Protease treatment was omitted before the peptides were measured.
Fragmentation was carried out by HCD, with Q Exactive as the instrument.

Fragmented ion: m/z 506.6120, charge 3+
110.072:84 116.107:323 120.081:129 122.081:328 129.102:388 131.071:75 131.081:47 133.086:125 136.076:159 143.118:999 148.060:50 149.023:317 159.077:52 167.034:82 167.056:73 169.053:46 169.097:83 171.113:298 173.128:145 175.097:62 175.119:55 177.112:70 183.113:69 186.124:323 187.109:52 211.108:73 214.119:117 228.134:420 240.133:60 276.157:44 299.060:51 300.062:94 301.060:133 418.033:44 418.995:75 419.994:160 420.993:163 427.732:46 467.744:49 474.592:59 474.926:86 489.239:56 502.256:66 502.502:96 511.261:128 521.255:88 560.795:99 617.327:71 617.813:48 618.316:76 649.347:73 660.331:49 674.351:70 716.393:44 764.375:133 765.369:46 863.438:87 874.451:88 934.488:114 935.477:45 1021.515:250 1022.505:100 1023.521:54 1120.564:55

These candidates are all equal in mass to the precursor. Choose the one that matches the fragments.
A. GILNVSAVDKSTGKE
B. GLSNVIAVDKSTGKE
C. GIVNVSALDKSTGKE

(A)

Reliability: 99%
Peak labels: {"143.118": "a2", "171.113": "b2", "1021.515": "y10", "764.375": "y7", "511.261": "y10^2", "934.488": "y9", "560.795": "y11^2", "521.255": "y5", "863.438": "y8", "649.347": "y6", "674.351": "y13^2", "502.256": "y10-H2O^2", "1120.564": "y11", "148.060": "y1", "467.744": "y9^2", "617.813": "y12^2", "276.157": "y2"}